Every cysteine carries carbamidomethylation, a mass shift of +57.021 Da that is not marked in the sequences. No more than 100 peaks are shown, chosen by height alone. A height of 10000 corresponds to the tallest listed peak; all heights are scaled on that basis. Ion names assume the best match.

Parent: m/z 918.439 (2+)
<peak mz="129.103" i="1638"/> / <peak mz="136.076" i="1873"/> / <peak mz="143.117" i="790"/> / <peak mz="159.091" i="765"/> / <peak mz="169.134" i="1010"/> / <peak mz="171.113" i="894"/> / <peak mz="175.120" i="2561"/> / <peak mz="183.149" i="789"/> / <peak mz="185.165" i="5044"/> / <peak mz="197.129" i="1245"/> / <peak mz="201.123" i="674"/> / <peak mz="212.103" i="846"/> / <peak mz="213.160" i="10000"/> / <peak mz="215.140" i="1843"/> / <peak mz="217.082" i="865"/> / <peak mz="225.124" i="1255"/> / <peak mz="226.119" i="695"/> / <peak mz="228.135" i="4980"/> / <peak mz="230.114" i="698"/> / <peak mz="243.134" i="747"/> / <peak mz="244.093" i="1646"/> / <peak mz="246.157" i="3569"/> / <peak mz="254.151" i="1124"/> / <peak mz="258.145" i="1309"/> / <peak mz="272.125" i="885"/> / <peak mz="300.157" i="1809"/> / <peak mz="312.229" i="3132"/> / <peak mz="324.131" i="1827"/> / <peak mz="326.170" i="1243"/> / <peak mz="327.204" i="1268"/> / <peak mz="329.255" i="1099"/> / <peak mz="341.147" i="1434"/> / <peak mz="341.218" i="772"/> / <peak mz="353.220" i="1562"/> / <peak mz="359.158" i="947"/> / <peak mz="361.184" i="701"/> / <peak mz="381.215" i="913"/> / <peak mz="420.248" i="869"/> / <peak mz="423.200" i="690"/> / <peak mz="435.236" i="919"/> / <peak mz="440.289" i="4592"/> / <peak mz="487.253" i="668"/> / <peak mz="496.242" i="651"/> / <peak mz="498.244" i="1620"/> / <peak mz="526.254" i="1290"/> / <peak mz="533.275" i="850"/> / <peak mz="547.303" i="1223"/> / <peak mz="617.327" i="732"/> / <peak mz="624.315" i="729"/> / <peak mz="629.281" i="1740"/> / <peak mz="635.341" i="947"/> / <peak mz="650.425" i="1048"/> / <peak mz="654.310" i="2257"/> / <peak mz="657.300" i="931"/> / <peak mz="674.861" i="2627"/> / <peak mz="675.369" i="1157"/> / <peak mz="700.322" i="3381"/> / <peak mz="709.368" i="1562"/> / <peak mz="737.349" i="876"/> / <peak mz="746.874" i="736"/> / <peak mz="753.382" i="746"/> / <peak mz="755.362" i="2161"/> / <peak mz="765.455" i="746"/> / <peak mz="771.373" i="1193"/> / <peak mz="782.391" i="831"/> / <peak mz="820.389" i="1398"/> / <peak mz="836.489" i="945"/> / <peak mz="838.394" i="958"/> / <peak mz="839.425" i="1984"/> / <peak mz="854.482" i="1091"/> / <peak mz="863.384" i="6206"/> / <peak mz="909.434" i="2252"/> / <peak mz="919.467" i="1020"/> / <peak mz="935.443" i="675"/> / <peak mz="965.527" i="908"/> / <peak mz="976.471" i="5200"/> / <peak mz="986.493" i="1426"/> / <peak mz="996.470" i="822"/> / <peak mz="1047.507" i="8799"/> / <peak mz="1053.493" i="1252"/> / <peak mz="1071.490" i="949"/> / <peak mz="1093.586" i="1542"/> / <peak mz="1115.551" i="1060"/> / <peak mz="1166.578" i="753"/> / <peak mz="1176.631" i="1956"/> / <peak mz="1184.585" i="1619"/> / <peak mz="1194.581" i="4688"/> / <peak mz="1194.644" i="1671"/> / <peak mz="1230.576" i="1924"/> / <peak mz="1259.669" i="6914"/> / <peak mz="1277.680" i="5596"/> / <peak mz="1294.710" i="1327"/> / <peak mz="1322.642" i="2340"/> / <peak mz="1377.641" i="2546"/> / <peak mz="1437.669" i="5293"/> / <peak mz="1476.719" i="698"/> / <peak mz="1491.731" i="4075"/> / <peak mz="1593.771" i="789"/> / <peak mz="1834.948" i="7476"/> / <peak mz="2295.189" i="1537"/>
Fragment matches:
y1	175.12
y2	246.16
y3	361.18
y4	498.24
y5	629.28
y6	700.32
y7	863.38
y8	976.47
y9	1047.51
y10	1194.58
y11	1322.64
y12	1437.67
b2	243.13
b3	300.16
b2-H2O	225.12
b4-H2O	381.22
b5-H2O	496.24
b7-H2O	771.37
a2	215.14
p-H2O 2+	909.43
int GVD	272.13
int HDA	324.13
immonium Y	136.08
Peptide call: ELGVDQFALYAMHDAR - 0.99
Elemental formula: C81H122N22O25S
Intensity explained: 32%
Bonds covered: 14 of 15
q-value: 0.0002
Protein: F420-dependent glucose-6-phosphate dehydrogenase (fgd3, A0ABY3YWT6)
Position in protein: 301-316
Species: Streptomyces rimosus
Precursor neutral mass: 1834.863 Da
Order not fixed by the main ion series: E1-L2

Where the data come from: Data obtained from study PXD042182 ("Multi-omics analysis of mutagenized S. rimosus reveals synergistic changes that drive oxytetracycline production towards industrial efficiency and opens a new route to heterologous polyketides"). In terms of species, the sample is from Streptomyces rimosus subsp. rimosus. Sample conditions: material: cells. Protease used: trypsin. The data come from Q Exactive HF. These are deconvoluted peaks, so an ion of higher charge, the precursor included, can appear at its 1+ m/z.